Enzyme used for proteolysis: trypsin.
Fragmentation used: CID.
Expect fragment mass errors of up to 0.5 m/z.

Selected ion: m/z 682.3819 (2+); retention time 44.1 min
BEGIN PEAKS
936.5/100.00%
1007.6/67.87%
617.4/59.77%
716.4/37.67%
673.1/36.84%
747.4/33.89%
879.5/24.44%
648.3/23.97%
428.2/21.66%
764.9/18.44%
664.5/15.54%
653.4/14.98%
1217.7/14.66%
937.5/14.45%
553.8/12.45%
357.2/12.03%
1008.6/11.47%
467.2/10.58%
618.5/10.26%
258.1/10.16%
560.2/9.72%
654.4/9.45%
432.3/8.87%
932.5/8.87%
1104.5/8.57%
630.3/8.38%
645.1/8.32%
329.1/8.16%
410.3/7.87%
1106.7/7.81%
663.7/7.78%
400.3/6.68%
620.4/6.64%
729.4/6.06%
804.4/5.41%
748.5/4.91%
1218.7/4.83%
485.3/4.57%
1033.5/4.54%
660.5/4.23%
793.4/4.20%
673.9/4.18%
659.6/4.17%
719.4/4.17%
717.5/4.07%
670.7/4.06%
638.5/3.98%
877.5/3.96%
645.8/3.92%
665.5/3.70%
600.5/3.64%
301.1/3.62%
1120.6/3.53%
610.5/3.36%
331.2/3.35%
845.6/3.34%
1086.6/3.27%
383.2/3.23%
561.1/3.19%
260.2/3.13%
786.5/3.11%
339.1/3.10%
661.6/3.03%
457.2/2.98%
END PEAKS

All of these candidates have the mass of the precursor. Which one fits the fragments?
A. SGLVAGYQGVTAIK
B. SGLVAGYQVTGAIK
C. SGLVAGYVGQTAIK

C; SGLVAGYVGQTAIK.

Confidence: confident
Matched peaks: 260.2: y(2) | 331.2: y(3) | 432.3: y(4) | 560.2: y(5) | 617.4: y(6) | 716.4: y(7) | 879.5: y(8) | 936.5: y(9) | 1007.6: y(10) | 1106.7: y(11) | 553.8: y(11)++ | 610.5: y(12)++ | 258.1: b(3) | 357.2: b(4) | 428.2: b(5) | 485.3: b(6) | 648.3: b(7) | 747.4: b(8) | 804.4: b(9) | 932.5: b(10) | 1033.5: b(11) | 1104.5: b(12) | 1217.7: b(13) | 339.1: b(4)-H2O | 410.3: b(5)-H2O | 467.2: b(6)-H2O | 630.3: b(7)-H2O | 729.4: b(8)-H2O | 786.5: b(9)-H2O | 1086.6: b(12)-H2O | 329.1: a(4) | 400.3: a(5) | 457.2: a(6) | 620.4: a(7) | 673.1: p-H2O++ | 561.1: y(5) M+1 | 618.5: y(6) M+1 | 717.5: y(7) M+1 | 748.5: b(8) M+1 | 937.5: y(9) M+1 | 1008.6: y(10) M+1 | 1218.7: b(13) M+1